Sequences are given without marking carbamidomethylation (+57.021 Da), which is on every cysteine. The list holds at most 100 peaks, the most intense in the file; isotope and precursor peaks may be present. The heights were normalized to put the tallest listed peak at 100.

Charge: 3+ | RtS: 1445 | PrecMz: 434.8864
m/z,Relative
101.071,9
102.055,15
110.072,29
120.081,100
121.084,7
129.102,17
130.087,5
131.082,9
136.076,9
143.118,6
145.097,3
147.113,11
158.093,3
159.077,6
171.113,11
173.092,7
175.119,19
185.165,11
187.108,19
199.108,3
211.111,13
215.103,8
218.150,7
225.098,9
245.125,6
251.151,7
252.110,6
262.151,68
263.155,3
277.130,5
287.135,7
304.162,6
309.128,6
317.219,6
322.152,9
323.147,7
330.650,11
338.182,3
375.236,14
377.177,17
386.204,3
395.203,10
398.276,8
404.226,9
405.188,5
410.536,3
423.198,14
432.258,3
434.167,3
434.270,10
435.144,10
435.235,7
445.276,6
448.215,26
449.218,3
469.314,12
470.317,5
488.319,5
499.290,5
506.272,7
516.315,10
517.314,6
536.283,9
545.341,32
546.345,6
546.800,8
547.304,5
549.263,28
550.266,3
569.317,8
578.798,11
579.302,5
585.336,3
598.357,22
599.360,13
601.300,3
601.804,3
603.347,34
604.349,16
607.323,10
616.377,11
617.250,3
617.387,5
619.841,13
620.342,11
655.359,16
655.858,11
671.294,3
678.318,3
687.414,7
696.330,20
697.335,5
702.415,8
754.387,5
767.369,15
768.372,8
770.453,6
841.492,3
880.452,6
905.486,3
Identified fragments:
* 110.072 = Imm-H
* 120.081 = Imm-F
* 121.084 = Imm-F isotope
* 145.097 = int. TA-CO
* 158.093 = y(1)-NH3
* 171.113 = a(2)
* 173.092 = int. TA
* 175.119 = y(1)
* 199.108 = b(2)
* 225.098 = int. SH
* 245.125 = y(2)-NH3
* 251.151 = int. HI
* 262.151 = y(2)
* 263.155 = y(2) isotope
* 304.162 = b(6)++
* 322.152 = int. PSH
* 338.182 = int. SHI
* 377.177 = y(3)
* 395.203 = a(4)
* 405.188 = b(4)-H2O
* 423.198 = b(4)
* 435.235 = int. PSHI
* 448.215 = y(4)
* 449.218 = y(4) isotope
* 506.272 = int. PSHIA
* 536.283 = b(5)
* 549.263 = y(5)
* 550.266 = y(5) isotope
* 601.300 = y(11)++
* 601.804 = y(11)++ isotope
* 607.323 = b(6)
* 678.318 = y(6)-H2O
* 696.330 = y(6)
* 697.335 = y(6) isotope
* 754.387 = b(7)
* 767.369 = y(7)
* 768.372 = y(7) isotope
* 880.452 = y(8)
Candidates, best first: {"TPSHIAFTADSR": "very strong, 99%"}
Mods: none
Molecular formula: C56H87N17O19
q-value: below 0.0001
From protein: Cytochrome d1 heme domain (H16_A2341, Q0K984)
Residues: 150-161
Organism: Cupriavidus necator

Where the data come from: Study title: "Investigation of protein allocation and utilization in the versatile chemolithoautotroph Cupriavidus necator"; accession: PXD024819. The sample analysed here came from Cupriavidus necator H16. Sample details: strain: H16 (DSM 428); genome: GCA_000009285.2; material: whole cells; setting: chemostat steady state; medium: minimal medium, ammonium limitation (fructose carbon source); dilution rate: 0.20 per hour. The digesting enzyme was trypsin. Instrument: Q Exactive HF (fragmentation by HCD).